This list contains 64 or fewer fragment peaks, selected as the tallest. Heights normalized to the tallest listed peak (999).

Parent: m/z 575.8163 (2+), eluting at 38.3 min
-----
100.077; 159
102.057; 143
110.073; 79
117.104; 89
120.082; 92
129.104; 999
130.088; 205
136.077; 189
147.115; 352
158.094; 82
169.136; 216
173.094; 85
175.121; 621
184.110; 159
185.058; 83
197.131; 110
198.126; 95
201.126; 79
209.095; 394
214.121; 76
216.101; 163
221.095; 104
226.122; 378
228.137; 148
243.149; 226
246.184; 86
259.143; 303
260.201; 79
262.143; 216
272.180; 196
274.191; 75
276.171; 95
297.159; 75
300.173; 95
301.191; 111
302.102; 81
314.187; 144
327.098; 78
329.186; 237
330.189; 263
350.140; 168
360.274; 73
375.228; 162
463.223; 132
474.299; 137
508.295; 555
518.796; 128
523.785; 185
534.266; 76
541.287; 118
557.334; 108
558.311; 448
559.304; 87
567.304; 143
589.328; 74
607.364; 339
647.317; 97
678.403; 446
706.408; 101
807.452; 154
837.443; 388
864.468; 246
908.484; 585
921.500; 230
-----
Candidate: NKATFDVLDK - 99%
Modified residues: none; Formula: C51H83N13O17; Calculated mass: 1149.6030 Da; Precursor mass error: +13.1 ppm; Explained intensity: 36%; Residues the ladder does not order: T4-F5
Fragment matches: 120.082 = F immonium | 129.104 = y1-H2O | 130.088 = y1-NH3 | 147.115 = y1 | 226.122 = b2-NH3 | 243.149 = b2 | 262.143 = y2 | 297.159 = b3-NH3 | 301.191 = internal-KAT | 314.187 = b3 | 375.228 = y3 | 463.223 = internal-TFDV | 474.299 = y4 | 518.796 = y9^2 | 567.304 = p-NH3^2 | 589.328 = y5 | 837.443 = y7 | 908.484 = y8

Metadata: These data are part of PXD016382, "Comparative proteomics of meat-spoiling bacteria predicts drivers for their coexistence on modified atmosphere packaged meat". Sample conditions: material: bacterial cells; medium: meat simulation medium; time: exponential growth phase. Proteins were digested with trypsin. Note that the data were acquired on Q Exactive HF-X with HCD fragmentation.